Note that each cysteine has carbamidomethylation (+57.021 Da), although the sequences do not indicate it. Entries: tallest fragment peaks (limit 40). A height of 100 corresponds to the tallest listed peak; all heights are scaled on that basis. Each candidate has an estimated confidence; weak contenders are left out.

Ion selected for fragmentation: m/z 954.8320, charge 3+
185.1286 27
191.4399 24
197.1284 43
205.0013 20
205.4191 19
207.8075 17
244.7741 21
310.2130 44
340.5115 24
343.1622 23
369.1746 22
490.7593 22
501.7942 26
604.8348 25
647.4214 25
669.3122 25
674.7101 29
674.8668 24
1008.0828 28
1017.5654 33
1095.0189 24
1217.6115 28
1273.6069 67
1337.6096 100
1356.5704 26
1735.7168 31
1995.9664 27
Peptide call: VIPKSLDNYLTPLALAIWIM(ox)DDGCK
Chance of being right: 60%
Observed mass: 2861.474 Da
Annotation: 1337.61: y11, 310.21: b3, 1995.97: y17, 669.31: y11(2+), 343.16: internal-LDN

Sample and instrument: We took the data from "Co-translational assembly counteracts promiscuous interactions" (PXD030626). The analysed material came from Saccharomyces cerevisiae. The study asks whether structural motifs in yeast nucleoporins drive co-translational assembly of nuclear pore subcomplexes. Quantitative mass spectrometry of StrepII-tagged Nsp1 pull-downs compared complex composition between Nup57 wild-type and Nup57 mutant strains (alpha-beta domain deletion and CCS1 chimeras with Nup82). Sample details: material: affinity pull-down eluate. Proteolytic enzyme: trypsin. Data acquired on Orbitrap Fusion Lumos. Fragment m/z values are singly charged equivalents where a charge could be assigned, and as recorded otherwise.